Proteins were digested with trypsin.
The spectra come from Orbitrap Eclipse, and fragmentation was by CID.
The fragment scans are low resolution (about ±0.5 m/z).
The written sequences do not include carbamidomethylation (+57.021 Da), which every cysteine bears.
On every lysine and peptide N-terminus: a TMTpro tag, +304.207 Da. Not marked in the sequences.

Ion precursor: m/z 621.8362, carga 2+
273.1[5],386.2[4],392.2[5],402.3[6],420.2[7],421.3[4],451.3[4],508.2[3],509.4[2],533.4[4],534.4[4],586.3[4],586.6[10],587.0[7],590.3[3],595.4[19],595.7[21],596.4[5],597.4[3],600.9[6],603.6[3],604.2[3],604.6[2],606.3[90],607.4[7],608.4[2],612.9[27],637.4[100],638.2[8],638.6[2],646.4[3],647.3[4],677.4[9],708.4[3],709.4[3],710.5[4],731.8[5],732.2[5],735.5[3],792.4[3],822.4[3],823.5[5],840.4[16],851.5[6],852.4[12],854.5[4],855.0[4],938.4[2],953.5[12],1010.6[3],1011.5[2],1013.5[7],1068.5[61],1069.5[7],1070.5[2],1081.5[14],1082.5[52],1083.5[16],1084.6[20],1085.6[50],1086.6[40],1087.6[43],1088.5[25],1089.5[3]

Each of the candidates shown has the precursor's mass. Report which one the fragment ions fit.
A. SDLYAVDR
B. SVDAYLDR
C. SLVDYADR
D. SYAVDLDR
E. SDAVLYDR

It's B: SVDAYLDR. The matched b and y ions number 5 for A, 8 for B, 5 for C, 5 for D and 5 for E.

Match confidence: 0.99
Labelled peaks: 386.2 y3-NH3, 392.2 b1, 606.3 b3, 607.4 b3 isotope, 612.9 precursor-H2O^2+, 637.4 y5, 638.2 y5 isotope, 677.4 b4, 822.4 b5-H2O, 840.4 b5, 851.5 y7, 953.5 b6, 1068.5 b7, 1069.5 b7 isotope